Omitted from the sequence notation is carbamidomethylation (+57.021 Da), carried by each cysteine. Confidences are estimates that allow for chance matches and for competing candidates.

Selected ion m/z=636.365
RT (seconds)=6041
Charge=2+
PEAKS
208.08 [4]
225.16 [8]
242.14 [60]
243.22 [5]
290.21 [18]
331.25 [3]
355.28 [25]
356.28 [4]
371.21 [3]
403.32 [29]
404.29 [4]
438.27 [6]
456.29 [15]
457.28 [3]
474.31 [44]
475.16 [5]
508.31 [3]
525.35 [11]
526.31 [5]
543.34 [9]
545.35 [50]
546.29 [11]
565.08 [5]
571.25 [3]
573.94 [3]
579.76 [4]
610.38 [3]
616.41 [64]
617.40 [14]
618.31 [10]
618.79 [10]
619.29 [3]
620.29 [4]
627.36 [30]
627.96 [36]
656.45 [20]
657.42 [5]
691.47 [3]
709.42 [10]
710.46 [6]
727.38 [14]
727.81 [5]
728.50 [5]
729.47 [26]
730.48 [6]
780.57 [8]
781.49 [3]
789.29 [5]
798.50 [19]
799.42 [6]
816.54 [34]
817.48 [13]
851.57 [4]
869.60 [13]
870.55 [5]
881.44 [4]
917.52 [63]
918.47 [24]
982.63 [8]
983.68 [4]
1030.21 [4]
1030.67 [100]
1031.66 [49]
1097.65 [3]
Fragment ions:
290.21: y2 +DR
403.32: y3 +L
474.31: y4 +A
545.35: y5 +A
616.41: y6 +A
729.47: y7 +L
816.54: y8 +S
917.52: y9 +T
1030.67: y10 +L
242.14: b2 +LQ
355.28: b3 +L
456.29: b4 +T
543.34: b5 +S
656.45: b6 +L
727.38: b7 +A
798.50: b8 +A
869.60: b9 +A
982.63: b10 +L
1097.65: b11 +D
225.16: b2-17
438.27: b4-18
525.35: b5-18
709.42: b7-18
780.57: b8-18
851.57: b9-18
627.36: precursor-18^2+
356.28: b3 isotope
404.29: y3 isotope
475.16: y4 isotope
546.29: y5 isotope
617.40: y6 isotope
657.42: b6 isotope
730.48: y7 isotope
817.48: y8 isotope
870.55: b9 isotope
918.47: y9 isotope
983.68: b10 isotope
1031.66: y10 isotope
Potential peptides: {"LQLTSLAAALDR": "99%"}
Mods: none
Chemical formula: C55H98N16O18
Calculated mass: 1270.7245 Da
Intensity explained: 85%
Backbone bonds with an ion: 10 of 11
Protein: Plastid lipid-associated protein/fibrillin conserved domain-containing protein (AB1Y20_001376, A0AB34K7J2)
Protein's organism: Prymnesium parvum
Measured neutral mass: 1270.715 Da

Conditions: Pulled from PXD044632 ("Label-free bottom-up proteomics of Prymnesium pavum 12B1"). The biological material was derived from Prymnesium parvum. Recorded for this sample: strain: 12B1; material: lyophilized cell pellet; extract: tryptic peptides (urea/SDS lysate). Protease used: trypsin. Acquired on Orbitrap Fusion with CID. Expect fragment mass errors of up to 0.5 m/z.